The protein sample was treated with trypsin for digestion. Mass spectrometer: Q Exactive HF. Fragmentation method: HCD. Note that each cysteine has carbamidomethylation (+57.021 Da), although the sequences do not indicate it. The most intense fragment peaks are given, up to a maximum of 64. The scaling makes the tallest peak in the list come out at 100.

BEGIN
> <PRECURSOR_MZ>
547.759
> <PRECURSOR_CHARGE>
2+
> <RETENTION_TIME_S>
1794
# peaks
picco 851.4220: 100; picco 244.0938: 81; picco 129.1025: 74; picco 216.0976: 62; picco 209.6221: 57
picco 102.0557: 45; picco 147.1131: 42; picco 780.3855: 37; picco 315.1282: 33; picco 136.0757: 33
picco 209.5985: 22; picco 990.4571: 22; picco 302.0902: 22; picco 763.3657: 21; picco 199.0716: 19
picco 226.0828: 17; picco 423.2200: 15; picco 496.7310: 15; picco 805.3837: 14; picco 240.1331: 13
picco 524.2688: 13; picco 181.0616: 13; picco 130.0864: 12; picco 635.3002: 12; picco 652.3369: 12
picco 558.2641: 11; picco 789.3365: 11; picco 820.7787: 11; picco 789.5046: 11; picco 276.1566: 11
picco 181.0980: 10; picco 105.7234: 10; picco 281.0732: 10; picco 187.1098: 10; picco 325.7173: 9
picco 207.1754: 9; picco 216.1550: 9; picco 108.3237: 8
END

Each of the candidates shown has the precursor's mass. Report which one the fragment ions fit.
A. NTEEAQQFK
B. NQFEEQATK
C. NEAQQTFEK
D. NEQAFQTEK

Candidate C: NEAQQTFEK.

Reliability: confident, 99%
Fragment ions:
  147.1131 y(1)
  276.1566 y(2)
  423.2200 y(3)
  524.2688 y(4)
  652.3369 y(5)
  780.3855 y(6)
  851.4220 y(7)
  244.0938 b(2)
  315.1282 b(3)
  129.1025 y(1)-H2O
  130.0864 y(1)-NH3
  635.3002 y(5)-NH3
  763.3657 y(6)-NH3
  226.0828 b(2)-H2O
  216.0976 a(2)
  102.0557 imm. E